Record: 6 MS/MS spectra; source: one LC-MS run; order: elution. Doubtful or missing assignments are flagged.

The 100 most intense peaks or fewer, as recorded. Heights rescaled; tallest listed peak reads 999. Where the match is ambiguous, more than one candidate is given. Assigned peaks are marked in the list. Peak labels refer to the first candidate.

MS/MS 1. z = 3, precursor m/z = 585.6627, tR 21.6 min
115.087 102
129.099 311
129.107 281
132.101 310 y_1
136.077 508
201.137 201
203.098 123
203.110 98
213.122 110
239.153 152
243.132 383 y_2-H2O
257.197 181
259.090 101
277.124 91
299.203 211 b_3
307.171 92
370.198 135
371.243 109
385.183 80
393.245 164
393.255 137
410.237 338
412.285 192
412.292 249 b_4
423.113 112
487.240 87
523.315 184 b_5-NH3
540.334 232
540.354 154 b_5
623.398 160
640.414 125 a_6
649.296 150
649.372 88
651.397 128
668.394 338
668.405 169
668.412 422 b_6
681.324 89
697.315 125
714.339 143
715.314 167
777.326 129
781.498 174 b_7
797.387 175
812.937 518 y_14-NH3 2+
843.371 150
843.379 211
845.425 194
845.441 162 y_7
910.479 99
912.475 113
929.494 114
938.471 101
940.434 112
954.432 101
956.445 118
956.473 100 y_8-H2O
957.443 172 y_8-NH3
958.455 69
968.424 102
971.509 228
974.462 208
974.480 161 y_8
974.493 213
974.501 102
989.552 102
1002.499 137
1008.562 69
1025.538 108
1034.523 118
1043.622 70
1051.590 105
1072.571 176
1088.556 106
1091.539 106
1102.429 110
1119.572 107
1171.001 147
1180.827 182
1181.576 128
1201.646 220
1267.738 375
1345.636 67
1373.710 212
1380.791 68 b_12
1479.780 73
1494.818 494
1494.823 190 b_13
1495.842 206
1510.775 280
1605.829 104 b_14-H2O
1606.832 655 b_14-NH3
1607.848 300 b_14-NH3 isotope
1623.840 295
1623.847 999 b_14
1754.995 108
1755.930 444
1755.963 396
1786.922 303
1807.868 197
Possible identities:
  LGKLQQLEDKLNNEL (prob. 99%)
Protein: Alpha-1-antiproteinase (SERPINA1, P34955)
Neutral mass: 1753.966 Da

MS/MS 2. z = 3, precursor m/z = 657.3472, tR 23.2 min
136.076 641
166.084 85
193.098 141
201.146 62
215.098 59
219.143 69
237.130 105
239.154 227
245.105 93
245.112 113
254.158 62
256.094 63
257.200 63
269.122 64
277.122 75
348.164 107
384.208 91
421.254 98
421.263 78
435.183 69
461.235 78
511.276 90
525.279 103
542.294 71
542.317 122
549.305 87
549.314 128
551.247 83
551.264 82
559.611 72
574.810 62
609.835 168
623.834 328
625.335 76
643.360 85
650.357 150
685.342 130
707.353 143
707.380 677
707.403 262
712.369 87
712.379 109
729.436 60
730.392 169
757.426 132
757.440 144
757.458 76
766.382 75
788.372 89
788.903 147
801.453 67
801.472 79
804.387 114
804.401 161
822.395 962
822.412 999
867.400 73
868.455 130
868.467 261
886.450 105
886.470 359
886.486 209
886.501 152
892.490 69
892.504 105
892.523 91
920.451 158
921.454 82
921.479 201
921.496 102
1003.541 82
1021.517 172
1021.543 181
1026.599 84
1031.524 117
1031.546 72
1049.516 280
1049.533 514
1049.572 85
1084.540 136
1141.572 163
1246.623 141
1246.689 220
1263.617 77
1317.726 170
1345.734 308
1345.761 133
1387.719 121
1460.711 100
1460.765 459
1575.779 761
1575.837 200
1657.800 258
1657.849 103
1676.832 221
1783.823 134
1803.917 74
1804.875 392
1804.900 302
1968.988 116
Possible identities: no reliable match
Neutral mass: 1969.020 Da

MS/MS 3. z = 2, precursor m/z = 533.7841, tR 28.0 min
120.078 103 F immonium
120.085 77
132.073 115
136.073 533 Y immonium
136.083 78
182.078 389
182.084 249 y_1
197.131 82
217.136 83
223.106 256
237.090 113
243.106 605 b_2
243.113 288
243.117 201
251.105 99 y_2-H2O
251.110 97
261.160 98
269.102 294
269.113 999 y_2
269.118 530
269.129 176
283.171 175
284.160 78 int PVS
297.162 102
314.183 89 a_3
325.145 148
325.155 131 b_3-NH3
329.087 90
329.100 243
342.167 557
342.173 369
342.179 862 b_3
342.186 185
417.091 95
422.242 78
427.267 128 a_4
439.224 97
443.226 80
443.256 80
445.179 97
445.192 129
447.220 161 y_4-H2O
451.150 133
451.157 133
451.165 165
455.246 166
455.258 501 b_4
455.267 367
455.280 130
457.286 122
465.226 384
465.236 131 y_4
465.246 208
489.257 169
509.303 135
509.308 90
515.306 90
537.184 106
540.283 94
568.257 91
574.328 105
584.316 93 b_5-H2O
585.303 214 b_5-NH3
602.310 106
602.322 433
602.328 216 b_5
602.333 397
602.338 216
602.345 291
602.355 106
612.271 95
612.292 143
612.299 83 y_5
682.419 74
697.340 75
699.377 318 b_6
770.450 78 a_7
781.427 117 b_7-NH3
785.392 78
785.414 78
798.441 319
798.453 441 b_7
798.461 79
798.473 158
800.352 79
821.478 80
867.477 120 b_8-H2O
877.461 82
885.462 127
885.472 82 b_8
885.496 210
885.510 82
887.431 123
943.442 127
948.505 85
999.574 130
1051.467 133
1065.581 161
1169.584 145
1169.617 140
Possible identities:
  NQVIFPVSY (prob. 95%)
Protein: N-alpha-acetyltransferase 50 (NAA50, Q9GZZ1)
Neutral mass: 1065.554 Da

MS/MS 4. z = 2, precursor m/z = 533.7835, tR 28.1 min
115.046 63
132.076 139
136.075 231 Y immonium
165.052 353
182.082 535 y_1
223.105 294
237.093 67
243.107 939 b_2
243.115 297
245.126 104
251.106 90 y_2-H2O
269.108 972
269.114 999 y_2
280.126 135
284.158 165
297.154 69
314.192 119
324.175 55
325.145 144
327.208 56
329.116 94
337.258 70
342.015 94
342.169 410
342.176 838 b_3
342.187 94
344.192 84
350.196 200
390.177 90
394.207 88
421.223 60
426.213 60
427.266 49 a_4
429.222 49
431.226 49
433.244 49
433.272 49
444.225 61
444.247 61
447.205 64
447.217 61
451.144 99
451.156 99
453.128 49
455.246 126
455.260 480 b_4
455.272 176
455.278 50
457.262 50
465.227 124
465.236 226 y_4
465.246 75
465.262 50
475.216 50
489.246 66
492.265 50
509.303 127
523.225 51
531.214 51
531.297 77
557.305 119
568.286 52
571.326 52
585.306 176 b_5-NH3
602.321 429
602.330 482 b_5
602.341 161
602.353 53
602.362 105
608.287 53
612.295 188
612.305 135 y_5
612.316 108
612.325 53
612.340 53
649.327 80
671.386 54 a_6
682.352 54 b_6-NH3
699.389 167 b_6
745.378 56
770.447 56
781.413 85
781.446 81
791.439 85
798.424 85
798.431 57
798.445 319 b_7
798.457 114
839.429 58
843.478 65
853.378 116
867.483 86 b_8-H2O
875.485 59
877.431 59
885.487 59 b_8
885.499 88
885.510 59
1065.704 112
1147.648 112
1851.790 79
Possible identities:
  NQVIFPVSY (prob. 98%)
Protein: N-alpha-acetyltransferase 50 (NAA50, Q9GZZ1)
Neutral mass: 1065.552 Da

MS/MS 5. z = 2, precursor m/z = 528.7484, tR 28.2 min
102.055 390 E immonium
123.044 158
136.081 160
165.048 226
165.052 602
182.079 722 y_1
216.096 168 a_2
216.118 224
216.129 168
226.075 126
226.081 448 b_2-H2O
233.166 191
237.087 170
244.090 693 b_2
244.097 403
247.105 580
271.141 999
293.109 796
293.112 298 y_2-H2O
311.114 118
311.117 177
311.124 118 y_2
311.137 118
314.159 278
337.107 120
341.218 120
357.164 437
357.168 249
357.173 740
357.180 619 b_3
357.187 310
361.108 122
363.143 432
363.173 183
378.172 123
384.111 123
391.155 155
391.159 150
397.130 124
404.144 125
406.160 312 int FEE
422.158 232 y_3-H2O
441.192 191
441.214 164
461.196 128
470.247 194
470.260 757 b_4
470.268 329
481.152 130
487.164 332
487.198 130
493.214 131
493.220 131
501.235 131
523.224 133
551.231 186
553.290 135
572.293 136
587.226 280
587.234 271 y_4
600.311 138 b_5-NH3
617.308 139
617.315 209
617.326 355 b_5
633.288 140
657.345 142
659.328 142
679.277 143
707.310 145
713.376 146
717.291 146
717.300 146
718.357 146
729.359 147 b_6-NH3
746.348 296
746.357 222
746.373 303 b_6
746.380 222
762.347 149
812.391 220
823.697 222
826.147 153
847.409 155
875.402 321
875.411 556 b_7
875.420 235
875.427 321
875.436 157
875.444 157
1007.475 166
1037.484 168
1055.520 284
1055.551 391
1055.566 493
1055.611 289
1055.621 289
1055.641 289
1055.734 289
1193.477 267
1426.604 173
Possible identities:
  NEILFEEY (prob. 95%)
Protein: Actin-related protein 6 (ACTR6, Q9GZN1)
Neutral mass: 1055.482 Da

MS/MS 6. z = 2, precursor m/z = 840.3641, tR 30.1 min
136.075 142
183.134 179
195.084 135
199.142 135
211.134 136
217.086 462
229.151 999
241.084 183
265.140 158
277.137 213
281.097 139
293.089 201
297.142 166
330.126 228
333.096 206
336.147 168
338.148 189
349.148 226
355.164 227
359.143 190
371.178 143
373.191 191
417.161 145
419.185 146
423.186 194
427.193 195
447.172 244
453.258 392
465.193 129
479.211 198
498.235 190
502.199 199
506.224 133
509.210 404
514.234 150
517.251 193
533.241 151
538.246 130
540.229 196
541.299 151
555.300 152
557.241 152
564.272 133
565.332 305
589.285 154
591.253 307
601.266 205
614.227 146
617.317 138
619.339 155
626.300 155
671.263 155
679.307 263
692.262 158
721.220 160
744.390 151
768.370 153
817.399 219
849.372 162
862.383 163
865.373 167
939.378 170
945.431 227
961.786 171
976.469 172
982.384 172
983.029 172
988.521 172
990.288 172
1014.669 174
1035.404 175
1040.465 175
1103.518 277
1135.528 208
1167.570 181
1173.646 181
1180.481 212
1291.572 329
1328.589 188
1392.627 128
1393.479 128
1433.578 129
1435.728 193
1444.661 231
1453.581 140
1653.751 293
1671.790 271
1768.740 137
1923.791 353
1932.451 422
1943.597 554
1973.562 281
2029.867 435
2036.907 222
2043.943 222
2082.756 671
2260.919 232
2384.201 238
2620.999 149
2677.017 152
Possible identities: no peptide assigned
Neutral mass: 1678.714 Da

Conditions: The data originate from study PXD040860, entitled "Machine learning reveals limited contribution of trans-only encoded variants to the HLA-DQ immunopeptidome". The sample was obtained from Homo sapiens. Peptides analyzed as is, no protease digest. The instrument in this experiment was TripleTOF 5600.